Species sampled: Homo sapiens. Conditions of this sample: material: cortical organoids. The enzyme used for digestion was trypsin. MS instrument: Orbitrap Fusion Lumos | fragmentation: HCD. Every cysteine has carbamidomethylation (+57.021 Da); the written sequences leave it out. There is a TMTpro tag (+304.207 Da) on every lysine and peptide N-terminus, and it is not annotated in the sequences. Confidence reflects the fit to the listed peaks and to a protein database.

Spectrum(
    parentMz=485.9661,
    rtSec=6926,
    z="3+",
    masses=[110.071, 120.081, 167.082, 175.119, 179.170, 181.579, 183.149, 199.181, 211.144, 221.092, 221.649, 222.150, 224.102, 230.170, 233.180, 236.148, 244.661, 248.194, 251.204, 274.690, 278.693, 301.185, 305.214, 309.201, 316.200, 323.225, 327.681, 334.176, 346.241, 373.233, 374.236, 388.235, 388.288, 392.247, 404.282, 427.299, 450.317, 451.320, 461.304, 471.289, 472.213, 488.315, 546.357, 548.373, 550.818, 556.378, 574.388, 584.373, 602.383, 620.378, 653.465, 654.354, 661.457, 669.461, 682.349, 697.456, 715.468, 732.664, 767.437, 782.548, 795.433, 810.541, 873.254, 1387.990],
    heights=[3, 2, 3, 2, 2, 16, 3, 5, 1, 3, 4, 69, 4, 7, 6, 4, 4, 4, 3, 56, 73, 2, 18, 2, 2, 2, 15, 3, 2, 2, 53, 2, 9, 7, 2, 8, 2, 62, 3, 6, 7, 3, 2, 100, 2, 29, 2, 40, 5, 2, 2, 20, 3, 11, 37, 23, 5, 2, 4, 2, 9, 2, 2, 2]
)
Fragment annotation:
* 451.320 = y1
* 548.373 = y2
* 274.690 = y2²⁺
* 661.457 = y3
* 472.213 = b1
* 682.349 = b3
* 795.433 = b4
* 471.289 = b2-H3PO4
* 584.373 = b3-H3PO4
* 697.456 = b4-H3PO4
* 810.541 = b5-H3PO4
* 654.354 = a3
* 767.437 = a4
* 183.149 = PI-CO internal
* 211.144 = PI internal
* 305.214 = intact tag
Match: S[Phospho]PILLPK
Probability correct: 0.99
Alternatives: none found
Formula: C53[13C]14H117N10[15N]4O18P | Monoisotopic mass: 1454.8759 Da | Intensity explained: 50% | Cleavages seen: 5 of 6 | Source protein: Protein bicaudal D homolog 2 (BICD2, Q8TD16) | Order not fixed by the main ion series: P2-I3